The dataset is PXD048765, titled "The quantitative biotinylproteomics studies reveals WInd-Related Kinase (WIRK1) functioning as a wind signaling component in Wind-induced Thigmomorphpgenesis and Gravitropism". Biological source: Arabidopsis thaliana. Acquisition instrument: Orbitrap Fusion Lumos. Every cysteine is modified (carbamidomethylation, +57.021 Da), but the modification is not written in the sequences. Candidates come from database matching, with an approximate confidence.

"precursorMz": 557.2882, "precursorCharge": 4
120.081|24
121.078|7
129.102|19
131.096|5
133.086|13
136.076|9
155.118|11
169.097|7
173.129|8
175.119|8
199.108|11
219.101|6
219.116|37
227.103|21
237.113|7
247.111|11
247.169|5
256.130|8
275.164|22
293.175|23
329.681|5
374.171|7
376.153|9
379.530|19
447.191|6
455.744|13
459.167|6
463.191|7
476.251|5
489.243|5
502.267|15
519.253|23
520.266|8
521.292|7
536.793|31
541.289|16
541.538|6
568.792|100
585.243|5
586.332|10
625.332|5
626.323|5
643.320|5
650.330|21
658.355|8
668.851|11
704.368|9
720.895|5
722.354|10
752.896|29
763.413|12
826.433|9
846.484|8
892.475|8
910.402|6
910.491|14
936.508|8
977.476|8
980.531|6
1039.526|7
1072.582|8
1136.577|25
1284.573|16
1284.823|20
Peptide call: M(ox)VEAKFPASLPEFLEM(ox)AKR, 99%
Chemical formula: C100H160N24O29S2; Mass error: +0.6 ppm; Cleavages seen: 15 of 18; Precursor neutral mass: 2225.124 Da; Order not fixed by the main ion series: M1-V2, M16-K18
Marked peaks: 120.08 is imm(F), 169.10 is int. PA, 175.12 is y1, 199.11 is int. PE-CO, 219.12 is a2, 227.10 is int. PE, 247.11 is b2, 256.13 is int. PAS, 374.17 is int. PEF, 376.15 is b3, 379.53 is y9 3+, 447.19 is b4, 455.74 is y7 2+, 476.25 is int. EAKF, 489.24 is b9 2+, 502.27 is y13 3+, 520.27 is y8 2+, 521.29 is y4, 536.79 is y9-CH4SO 2+, 541.29 is precursor-CH4SO 4+, 541.54 is precursor-CH4SO 4+ M+1, 568.79 is y9 2+, 586.33 is y5-CH4SO, 625.33 is y10 2+, 650.33 is y5, 658.36 is b6-CH4SO, 668.85 is y11 2+, 704.37 is y12 2+, 720.90 is y13-CH4SO 2+, 722.35 is b6, 752.90 is y13 2+, 763.41 is y6, 826.43 is y14 2+, 846.48 is y7-CH4SO, 892.48 is y7-H2O, 977.48 is b9, 1039.53 is y8, 1072.58 is y9-CH4SO, 1136.58 is y9